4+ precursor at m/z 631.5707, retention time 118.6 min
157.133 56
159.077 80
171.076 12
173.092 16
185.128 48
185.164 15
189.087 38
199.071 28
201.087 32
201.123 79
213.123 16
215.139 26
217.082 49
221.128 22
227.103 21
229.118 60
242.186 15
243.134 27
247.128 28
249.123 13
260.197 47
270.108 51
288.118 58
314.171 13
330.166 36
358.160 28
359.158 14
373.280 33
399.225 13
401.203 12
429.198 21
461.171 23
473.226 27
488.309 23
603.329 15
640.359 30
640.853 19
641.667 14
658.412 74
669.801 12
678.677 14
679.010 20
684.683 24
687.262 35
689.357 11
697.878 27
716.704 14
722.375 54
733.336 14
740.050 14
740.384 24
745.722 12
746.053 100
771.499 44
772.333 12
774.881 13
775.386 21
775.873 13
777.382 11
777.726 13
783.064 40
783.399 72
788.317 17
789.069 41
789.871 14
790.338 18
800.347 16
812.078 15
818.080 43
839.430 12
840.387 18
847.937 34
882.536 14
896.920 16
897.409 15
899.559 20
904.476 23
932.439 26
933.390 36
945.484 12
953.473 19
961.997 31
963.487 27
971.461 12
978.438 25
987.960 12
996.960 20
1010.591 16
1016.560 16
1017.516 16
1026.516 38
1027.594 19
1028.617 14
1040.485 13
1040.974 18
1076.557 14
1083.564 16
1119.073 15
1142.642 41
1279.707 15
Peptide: unidentified
Precursor neutral mass: 2522.254 Da

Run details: The sample was obtained from Aquifex aeolicus. Sample details: strain: VF5; material: cells; medium: SME mineral medium with thiosulfate under H2/CO2; time: late exponential phase; extract: total protein extract (5% SDS), S-Trap digestion. Digestion: trypsin. Fragmentation was carried out by HCD, with Q Exactive as the instrument.